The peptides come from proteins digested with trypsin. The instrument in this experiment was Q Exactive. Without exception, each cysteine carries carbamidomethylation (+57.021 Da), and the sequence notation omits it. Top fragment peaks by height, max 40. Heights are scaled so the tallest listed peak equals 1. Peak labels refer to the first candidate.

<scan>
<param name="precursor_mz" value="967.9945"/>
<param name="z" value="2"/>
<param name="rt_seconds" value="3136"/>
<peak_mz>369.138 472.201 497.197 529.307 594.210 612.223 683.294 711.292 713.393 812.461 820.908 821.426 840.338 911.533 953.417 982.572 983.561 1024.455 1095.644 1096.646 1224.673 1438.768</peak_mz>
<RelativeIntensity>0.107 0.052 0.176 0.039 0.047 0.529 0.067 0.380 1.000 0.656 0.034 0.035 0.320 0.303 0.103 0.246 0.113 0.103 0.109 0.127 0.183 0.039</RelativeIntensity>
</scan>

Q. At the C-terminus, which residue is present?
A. Arginine [R].

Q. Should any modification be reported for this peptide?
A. Yes, record cyclisation to pyroglutamate on the N-terminus.

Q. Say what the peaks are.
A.
* 529.307 = y5
* 713.393 = y7
* 812.461 = y8
* 911.533 = y9
* 982.572 = y10
* 1095.644 = y11
* 1438.768 = y14
* 369.138 = b4
* 497.197 = b5
* 612.223 = b6
* 711.292 = b7
* 840.338 = b8
* 953.417 = b9
* 1024.455 = b10
* 594.210 = b6-18
* 683.294 = a7
* 472.201 = int EQDV
* 1096.646 = y11 13C

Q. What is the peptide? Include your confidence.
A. {"[-17.0265]-QAGEQDVELAVVPSPAVSR": "99%"}

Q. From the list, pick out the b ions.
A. b4, b5, b6, b7, b8, b9 and b10.

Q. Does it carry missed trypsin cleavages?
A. Missed sites: 0.

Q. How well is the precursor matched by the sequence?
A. The computed m/z is 967.9945; the error is therefore 0.0 ppm.